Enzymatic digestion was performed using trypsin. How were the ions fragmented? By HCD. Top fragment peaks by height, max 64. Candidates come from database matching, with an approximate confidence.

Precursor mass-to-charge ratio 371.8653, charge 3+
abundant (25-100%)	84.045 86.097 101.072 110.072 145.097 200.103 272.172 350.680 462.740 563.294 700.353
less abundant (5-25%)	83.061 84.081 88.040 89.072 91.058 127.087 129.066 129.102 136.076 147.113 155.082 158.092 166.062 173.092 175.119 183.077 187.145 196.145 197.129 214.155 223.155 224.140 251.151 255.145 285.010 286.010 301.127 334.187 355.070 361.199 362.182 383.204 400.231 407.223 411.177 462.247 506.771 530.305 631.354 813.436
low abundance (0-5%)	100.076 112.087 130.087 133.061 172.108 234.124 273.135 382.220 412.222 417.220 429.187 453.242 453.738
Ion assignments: 175.119 (y1+), 272.172 (y2+), 400.231 (y3+), 563.294 (y4+), 700.353 (y5+), 350.680 (y5++), 813.436 (y6+), 407.223 (y6++), 506.771 (y8++), 173.092 (b2+), 158.092 (y1-NH3+), 255.145 (y2-NH3+), 382.220 (y3-H2O+), 383.204 (y3-NH3+), 462.740 (y7-NH3++), 155.082 (b2-H2O+), 145.097 (a2+), 172.108 (int(AQ-CO)), 200.103 (int(AQ)), 223.155 (int(IH-CO)), 251.151 (int(IH)), 273.135 (int(HY-CO)), 301.127 (int(HY)), 429.187 (int(HYQ)), 84.045 (Q-NH3 immonium), 86.097 (L/I immonium), 101.072 (Q immonium), 110.072 (H immonium), 112.087 (R-NH3 immonium), 136.076 (Y immonium)
Interpretation: TAQIHYQPR
Assignment confidence: 99%
Chemical formula: C49H76N16O14 | Monoisotopic mass: 1112.5727 Da | Share of listed intensity explained: 74% | Bonds covered: 8 of 8 | Peptide ends: one end was not made by the enzyme | Residues the ladder does not order: none